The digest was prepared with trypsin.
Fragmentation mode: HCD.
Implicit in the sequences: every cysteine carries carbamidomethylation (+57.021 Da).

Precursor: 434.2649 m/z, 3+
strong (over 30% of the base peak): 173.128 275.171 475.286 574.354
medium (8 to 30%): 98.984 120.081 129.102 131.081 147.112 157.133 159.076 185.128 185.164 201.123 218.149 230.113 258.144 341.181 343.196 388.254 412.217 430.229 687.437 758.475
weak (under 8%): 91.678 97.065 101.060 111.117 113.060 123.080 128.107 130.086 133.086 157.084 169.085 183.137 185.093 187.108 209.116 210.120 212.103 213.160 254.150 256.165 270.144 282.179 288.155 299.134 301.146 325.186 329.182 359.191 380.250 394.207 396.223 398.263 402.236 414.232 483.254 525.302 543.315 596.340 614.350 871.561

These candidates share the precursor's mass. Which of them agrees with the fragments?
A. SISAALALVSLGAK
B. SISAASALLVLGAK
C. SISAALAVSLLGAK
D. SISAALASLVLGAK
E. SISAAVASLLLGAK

Result: A, SISAALALVSLGAK.

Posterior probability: 0.95
Peak labels:
147.112 y1
218.149 y2
275.171 y3
388.254 y4
475.286 y5
574.354 y6
687.437 y7
758.475 y8
871.561 y9
201.123 b2
288.155 b3
359.191 b4
430.229 b5
543.315 b6
614.350 b7
129.102 y1-H2O
130.086 y1-NH3
258.144 y3-NH3
270.144 b3-H2O
341.181 b4-H2O
412.217 b5-H2O
525.302 b6-H2O
596.340 b7-H2O
173.128 a2
402.236 a5
131.081 int(SA-CO)
157.133 int(AL-CO)
159.076 int(SA)
185.128 int(AL)
185.164 int(LV-CO)
187.108 int(VS)
212.103 int(SAA-H2O)
213.160 int(LV)
230.113 int(SAA)
256.165 int(AAL)
329.182 int(SLGA)
343.196 int(ISAA)